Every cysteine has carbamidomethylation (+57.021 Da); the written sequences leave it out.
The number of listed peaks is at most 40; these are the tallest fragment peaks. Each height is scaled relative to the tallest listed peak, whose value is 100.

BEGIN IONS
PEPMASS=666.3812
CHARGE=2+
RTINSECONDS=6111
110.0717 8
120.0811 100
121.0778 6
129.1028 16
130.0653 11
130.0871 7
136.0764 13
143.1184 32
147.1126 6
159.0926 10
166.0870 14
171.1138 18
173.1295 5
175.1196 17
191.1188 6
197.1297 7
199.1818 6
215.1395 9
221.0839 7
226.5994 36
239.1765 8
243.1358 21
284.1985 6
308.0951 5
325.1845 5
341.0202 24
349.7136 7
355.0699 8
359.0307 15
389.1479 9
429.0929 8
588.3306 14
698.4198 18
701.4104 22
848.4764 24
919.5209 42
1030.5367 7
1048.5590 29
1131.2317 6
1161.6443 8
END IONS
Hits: {"GLLEAFLNWLR": "very high"}
Monoisotopic mass: 1330.7398 Da
Error: +6.1 ppm
Intensity explained: 58%
From protein: ADP-ribosylation factor-like protein 8a (ARL8A, Q8VY57)
Location: 2-12
Species: Arabidopsis thaliana
Peak identities:
imm. F 120.0811
y7 919.5209
a2 143.1184
y8 1048.5590
y6 848.4764
y5 701.4104
int(LE) 243.1358
b2 171.1138
y1 175.1196
y4 588.3306
imm. W 159.0926
int(LE-CO) 215.1395
y9 1161.6443
y8-H2O 1030.5367
b3 284.1985

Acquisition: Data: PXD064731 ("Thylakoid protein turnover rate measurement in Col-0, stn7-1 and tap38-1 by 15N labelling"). The analysed material came from Arabidopsis thaliana. Conditions of this sample: strain: Col-0; genotype: wild type; treatment: 15N metabolic labelling. Enzymatic digestion was performed using trypsin. The mass spectrometer used was Orbitrap Exploris 240, with HCD as the fragmentation method.